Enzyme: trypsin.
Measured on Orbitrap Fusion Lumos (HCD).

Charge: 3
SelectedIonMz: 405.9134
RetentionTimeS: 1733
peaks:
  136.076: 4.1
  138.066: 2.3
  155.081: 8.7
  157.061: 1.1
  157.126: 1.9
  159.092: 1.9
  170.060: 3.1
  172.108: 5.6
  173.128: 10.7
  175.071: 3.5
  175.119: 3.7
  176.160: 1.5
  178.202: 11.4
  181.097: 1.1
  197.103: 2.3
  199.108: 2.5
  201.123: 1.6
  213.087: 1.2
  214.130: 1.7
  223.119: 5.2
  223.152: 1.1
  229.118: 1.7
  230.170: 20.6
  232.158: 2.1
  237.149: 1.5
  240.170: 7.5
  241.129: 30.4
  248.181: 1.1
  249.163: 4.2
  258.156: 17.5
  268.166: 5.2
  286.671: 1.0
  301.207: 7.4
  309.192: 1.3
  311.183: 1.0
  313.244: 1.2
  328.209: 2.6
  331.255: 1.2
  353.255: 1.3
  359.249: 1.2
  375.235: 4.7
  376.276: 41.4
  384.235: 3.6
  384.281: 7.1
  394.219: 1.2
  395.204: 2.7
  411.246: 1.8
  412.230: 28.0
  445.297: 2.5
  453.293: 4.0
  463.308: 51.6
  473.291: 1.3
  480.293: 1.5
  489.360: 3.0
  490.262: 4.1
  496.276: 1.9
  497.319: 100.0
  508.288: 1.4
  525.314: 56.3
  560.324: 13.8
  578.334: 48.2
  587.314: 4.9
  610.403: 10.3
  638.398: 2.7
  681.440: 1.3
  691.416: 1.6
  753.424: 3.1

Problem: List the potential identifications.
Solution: TRPGLIDSK[TMT6plex]
Confidence: almost certain
Not ruled out: none

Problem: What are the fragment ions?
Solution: 155.081 int(PG), 201.123 int(ID-CO), 223.152 y2-H2O 2+, 229.118 int(ID), 230.170 intact tag, 232.158 y2 2+, 241.129 b2-NH3, 258.156 b2, 268.166 int(PGL), 311.183 int(RPG), 359.249 y1-NH3, 376.276 y1, 384.235 a4, 394.219 b4-H2O, 395.204 b4-NH3, 412.230 b4, 445.297 y2-H2O, 463.308 y2, 496.276 int(PGLID), 497.319 a5, 508.288 b5-NH3, 525.314 b5, 560.324 y3-H2O, 578.334 y3, 610.403 a6, 638.398 b6, 691.416 y4, 753.424 b7